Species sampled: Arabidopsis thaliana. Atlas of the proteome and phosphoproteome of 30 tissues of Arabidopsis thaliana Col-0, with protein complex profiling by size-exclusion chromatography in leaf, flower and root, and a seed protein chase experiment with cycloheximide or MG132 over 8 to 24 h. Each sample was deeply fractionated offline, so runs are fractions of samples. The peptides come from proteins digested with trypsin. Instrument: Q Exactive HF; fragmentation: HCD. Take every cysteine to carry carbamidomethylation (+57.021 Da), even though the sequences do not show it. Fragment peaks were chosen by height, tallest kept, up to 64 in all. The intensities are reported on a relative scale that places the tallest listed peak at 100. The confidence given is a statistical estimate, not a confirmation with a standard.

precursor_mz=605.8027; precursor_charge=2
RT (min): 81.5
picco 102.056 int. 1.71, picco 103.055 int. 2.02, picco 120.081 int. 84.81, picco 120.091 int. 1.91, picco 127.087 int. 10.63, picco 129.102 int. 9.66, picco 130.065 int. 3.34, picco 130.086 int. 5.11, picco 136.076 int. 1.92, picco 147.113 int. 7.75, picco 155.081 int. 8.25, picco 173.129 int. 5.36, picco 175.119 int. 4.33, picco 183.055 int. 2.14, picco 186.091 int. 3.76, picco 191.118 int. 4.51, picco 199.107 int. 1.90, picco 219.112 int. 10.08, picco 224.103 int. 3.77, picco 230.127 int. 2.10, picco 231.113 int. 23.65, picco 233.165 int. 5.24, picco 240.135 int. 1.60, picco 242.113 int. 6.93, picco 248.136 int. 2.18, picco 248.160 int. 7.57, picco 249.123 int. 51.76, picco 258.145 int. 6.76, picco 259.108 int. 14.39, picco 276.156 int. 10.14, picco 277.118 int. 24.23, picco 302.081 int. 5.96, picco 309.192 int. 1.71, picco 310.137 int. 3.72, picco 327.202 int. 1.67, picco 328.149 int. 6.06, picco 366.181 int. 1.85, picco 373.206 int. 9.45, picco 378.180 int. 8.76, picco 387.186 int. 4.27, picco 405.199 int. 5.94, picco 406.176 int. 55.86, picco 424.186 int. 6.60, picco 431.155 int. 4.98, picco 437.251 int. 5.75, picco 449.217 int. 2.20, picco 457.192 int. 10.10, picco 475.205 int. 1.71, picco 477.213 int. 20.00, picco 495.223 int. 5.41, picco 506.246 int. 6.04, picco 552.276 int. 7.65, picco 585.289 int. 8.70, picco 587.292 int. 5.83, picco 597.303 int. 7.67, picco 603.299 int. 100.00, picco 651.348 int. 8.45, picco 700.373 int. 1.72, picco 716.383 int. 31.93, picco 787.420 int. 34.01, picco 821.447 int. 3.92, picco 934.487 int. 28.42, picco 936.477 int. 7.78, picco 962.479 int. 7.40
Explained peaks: 147.113 y1 +K, 276.156 y2 +E, 405.199 y3 +E, 506.246 y4 +T, 603.299 y5 +P, 716.383 y6 +L, 787.420 y7 +A, 934.487 y8 +F, 277.118 b2 +EF, 424.186 b3 +F, 495.223 b4 +A, 129.102 y1-H2O, 130.086 y1-NH3, 258.145 y2-H2O, 387.186 y3-H2O, 585.289 y5-H2O, 259.108 b2-H2O, 406.176 b3-H2O, 477.213 b4-H2O, 102.056 a1, 249.123 a2, 191.118 FA-CO internal, 199.107 PT internal, 219.112 FA internal, 328.149 PTE internal, 366.181 FFA internal, 457.192 PTEE internal, 120.081 F immonium
Match: EFFALPTEEK
Match confidence: 0.99
Mods: none | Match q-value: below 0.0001 | Measured neutral mass: 1209.591 Da | Order not shown by the fragments: E1-F2